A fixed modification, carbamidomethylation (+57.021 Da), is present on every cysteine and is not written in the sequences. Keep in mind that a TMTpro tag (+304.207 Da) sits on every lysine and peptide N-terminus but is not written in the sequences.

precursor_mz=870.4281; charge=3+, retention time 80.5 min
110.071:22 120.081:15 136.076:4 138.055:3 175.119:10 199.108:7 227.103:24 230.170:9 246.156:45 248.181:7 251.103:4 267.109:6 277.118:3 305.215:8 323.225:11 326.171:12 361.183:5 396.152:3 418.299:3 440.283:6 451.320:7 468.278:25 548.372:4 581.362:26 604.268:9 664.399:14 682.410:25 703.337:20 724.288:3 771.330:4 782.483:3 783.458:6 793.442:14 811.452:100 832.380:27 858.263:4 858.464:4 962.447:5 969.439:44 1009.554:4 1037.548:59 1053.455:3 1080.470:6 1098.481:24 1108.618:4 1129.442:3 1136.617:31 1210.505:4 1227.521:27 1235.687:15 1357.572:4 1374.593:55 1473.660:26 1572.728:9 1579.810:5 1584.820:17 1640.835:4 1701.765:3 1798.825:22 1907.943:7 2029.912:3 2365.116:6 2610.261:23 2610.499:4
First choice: YITEPEVVFEEHEVNEDAR
Assignment confidence: 0.99
Modifications: only the fixed ones; Chemical formula: C109[13C]7H174N26[15N]2O40; Monoisotopic mass: 2608.2618 Da; Matched intensity: 85%; Species: Rattus norvegicus; Neutral mass: 2608.262 Da
Peak identities: 110.071: H immonium; 120.081: F immonium; 136.076: Y immonium; 175.119: y1; 199.108: int EP-CO; 227.103: int EP; 246.156: y2; 267.109: int EH; 277.118: int FE; 305.215: whole tag; 326.171: int PEV; 361.183: y3; 396.152: int EEH; 440.283: a1; 468.278: b1; 581.362: b2; 604.268: y5; 664.399: b3-H2O; 682.410: b3; 703.337: y6; 783.458: a4; 793.442: b4-H2O; 811.452: b4; 832.380: y7; 969.439: y8; 1009.554: a6; 1037.548: b6; 1080.470: y9-H2O; 1098.481: y9; 1108.618: a7; 1136.617: b7; 1210.505: y10-NH3; 1227.521: y10; 1235.687: b8; 1357.572: y11-NH3; 1374.593: y11; 1473.660: y12; 1572.728: y13; 1640.835: b11; 1701.765: y14; 1798.825: y15

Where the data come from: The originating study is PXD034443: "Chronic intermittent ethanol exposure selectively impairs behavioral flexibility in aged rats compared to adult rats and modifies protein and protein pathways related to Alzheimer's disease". The sample analysed here came from Rattus norvegicus. Sample details: material: hippocampus; time: young adult (8 weeks old at start); tmt mix: ethanol gavage and water gavage rats; fraction: 8. Enzymatic digestion was performed using trypsin. Which instrument? Q Exactive HF.